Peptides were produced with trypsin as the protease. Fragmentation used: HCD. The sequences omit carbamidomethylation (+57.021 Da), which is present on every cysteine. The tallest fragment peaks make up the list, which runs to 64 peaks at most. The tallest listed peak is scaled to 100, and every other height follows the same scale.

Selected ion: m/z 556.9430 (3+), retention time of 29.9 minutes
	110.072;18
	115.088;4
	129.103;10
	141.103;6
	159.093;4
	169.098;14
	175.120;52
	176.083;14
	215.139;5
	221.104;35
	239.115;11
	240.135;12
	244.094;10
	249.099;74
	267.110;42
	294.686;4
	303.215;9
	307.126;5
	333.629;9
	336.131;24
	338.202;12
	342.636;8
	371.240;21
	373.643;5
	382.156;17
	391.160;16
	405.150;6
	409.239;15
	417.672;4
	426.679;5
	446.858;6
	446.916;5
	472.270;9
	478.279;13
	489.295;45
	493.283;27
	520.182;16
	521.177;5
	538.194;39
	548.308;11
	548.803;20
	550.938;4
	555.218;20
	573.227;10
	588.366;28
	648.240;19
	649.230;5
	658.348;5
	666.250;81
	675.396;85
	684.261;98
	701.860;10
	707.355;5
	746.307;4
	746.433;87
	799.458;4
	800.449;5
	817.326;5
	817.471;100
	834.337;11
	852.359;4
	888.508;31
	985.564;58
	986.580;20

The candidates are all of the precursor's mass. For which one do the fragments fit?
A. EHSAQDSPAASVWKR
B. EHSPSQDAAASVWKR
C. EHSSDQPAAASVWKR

EHSSDQPAAASVWKR, candidate C. A count of matched b and y ions gives 15 for A, 17 for B and 21 for C.

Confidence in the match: very high
Marked peaks:
  175.120 y(1)
  303.215 y(2)
  489.295 y(3)
  588.366 y(4)
  294.686 y(4)^2
  675.396 y(5)
  338.202 y(5)^2
  746.433 y(6)
  817.471 y(7)
  409.239 y(7)^2
  888.508 y(8)
  985.564 y(9)
  493.283 y(9)^2
  658.348 y(12)^2
  701.860 y(13)^2
  267.110 b(2)
  684.261 b(6)
  342.636 b(6)^2
  391.160 b(7)^2
  852.359 b(8)
  426.679 b(8)^2
  472.270 y(3)-NH3
  799.458 y(7)-H2O
  800.449 y(7)-NH3
  548.308 y(10)-H2O^2
  548.803 y(10)-NH3^2
  249.099 b(2)-H2O
  336.131 b(3)-H2O
  538.194 b(5)-H2O
  666.250 b(6)-H2O
  333.629 b(6)-H2O^2
  382.156 b(7)-H2O^2
  834.337 b(8)-H2O
  417.672 b(8)-H2O^2
  239.115 a(2)
  550.938 p-H2O^3
  141.103 int PA-CO
  169.098 int PA
  240.135 int PAA
  244.094 int DQ
  110.072 imm(H)
  159.093 imm(W)